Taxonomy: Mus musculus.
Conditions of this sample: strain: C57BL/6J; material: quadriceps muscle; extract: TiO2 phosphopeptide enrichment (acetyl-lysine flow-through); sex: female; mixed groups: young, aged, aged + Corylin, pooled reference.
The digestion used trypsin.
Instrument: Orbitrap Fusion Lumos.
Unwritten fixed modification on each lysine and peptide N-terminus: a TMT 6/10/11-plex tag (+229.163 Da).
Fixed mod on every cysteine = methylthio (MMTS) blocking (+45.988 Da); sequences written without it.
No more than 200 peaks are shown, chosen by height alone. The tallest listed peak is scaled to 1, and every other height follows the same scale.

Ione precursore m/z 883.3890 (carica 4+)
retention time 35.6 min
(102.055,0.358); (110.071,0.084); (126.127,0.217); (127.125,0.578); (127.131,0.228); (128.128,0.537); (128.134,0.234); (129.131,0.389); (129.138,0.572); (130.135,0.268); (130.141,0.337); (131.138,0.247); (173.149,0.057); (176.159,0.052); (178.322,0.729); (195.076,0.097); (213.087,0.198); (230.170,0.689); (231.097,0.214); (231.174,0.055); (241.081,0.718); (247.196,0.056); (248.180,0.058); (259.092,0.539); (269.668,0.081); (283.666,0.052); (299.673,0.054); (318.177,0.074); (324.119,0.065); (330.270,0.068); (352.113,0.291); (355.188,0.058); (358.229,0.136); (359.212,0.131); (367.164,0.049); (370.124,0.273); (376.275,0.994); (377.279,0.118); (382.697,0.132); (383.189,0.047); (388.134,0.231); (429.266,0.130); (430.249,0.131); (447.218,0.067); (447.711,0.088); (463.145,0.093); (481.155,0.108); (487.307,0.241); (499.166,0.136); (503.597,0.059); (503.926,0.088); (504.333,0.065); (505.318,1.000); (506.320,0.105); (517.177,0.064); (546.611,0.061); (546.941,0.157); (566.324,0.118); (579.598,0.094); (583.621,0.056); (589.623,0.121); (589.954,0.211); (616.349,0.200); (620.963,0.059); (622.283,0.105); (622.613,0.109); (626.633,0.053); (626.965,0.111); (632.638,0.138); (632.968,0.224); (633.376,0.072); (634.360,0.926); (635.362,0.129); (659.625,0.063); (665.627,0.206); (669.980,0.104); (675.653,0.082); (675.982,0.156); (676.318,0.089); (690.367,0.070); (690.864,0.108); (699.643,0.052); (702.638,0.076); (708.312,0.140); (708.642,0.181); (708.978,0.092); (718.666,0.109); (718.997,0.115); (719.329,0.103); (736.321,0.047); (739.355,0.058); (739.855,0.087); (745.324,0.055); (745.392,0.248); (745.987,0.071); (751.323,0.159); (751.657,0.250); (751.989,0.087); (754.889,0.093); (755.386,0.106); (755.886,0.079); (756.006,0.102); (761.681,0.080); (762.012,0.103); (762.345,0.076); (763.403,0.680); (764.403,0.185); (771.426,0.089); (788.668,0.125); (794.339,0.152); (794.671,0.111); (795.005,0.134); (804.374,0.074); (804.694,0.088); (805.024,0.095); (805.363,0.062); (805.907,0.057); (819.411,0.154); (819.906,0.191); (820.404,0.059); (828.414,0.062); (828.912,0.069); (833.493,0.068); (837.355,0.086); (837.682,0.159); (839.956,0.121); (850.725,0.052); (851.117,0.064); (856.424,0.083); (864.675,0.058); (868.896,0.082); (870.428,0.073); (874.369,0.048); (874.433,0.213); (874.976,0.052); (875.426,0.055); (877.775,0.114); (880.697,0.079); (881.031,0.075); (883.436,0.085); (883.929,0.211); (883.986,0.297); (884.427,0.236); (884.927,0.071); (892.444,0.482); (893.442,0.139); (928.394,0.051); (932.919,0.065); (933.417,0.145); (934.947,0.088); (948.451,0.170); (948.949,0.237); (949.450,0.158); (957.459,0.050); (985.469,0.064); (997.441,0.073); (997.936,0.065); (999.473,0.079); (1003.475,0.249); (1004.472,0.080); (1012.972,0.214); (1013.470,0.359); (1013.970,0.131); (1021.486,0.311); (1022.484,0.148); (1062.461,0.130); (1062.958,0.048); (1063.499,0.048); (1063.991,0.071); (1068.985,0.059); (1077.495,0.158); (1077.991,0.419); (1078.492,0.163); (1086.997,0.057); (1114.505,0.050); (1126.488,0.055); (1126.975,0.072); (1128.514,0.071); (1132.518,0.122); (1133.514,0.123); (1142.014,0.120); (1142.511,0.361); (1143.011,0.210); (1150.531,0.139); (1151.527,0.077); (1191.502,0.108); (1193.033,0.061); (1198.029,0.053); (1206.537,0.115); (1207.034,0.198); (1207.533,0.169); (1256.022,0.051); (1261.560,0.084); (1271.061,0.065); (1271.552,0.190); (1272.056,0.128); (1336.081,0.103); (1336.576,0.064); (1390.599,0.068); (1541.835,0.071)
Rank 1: QAHS[Phospho]EEEKEEEEEEEEEEEEEK 99%
Chemical formula: C133[13C]12H224N30[15N]3O66P
Precursor error: +0.9 ppm
Cleavages seen: 17 of 21
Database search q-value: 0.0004
Protein match: Histidine rich calcium binding protein (Hrc, G5E8J6)
Location: 539-560
Precursor neutral mass: 3529.527 Da
Order not fixed by the main ion series: none
Ions assigned: 102.055 imm(E), 110.071 imm(H), 126.127 tag reporter, 127.125 tag reporter, 127.131 tag reporter, 128.128 tag reporter, 128.134 tag reporter, 129.131 tag reporter, 129.138 tag reporter, 130.135 tag reporter, 130.141 tag reporter, 131.138 tag reporter, 230.170 cleaved tag, 231.097 int EE-CO, 231.174 cleaved tag isotope, 241.081 int EE-H2O, 259.092 int EE, 283.666 b3++, 318.177 b4-H3PO4++, 358.229 b1, 367.164 b4++, 370.124 int EEE-H2O, 376.275 y1, 377.279 y1 isotope, 382.697 b5-H3PO4++, 388.134 int EEE, 429.266 b2, 447.218 b6-H3PO4++, 487.307 y2-H2O, 505.318 y2, 506.320 y2 isotope, 517.177 int EEEE, 566.324 b3, 616.349 y3-H2O, 622.283 b11+++, 622.613 b11+++ isotope, 634.360 y3, 635.362 y3 isotope, 690.367 b8-H3PO4++, 690.864 b8-H3PO4++ isotope, 708.312 b13+++, 708.642 b13+++ isotope, 708.978 b13+++ 2nd isotope, 739.355 b8++, 739.855 b8++ isotope, 745.392 y4-H2O, 751.323 b14+++, 751.657 b14+++ isotope, 751.989 b14+++ 2nd isotope, 754.889 b9-H3PO4++, 755.386 b9-H3PO4++ isotope, 755.886 b9-H3PO4++ 2nd isotope, 763.403 y4, 764.403 y4 isotope, 794.339 b15+++, 794.671 b15+++ isotope, 795.005 b15+++ 2nd isotope, 804.374 y15+++, 819.411 b10-H3PO4++, 819.906 b10-H3PO4++ isotope, 820.404 b10-H3PO4++ 2nd isotope, 837.355 b16+++, 837.682 b16+++ isotope, 874.433 y5-H2O, 892.444 y5, 893.442 y5 isotope, 932.919 b11++, 933.417 y18+++, 948.451 b12-H3PO4++, 948.949 b12-H3PO4++ isotope, 949.450 b12-H3PO4++ 2nd isotope, 997.441 b12++, 997.936 b12++ isotope, 1003.475 y6-H2O, 1004.472 y6-H2O isotope, 1012.972 b13-H3PO4++, 1013.470 b13-H3PO4++ isotope, 1013.970 b13-H3PO4++ 2nd isotope, 1021.486 y6, 1022.484 y6 isotope, 1077.495 b14-H3PO4++, 1126.488 b14++, 1132.518 y7-H2O, 1133.514 y7-H2O isotope, 1142.014 b15-H3PO4++, 1150.531 y7, 1151.527 y7 isotope, 1206.537 b16-H3PO4++, 1207.034 b16-H3PO4++ isotope, 1207.533 b16-H3PO4++ 2nd isotope, 1261.560 y8-H2O, 1271.061 b17-H3PO4++, 1271.552 b17-H3PO4++ isotope, 1272.056 b17-H3PO4++ 2nd isotope, 1390.599 y9-H2O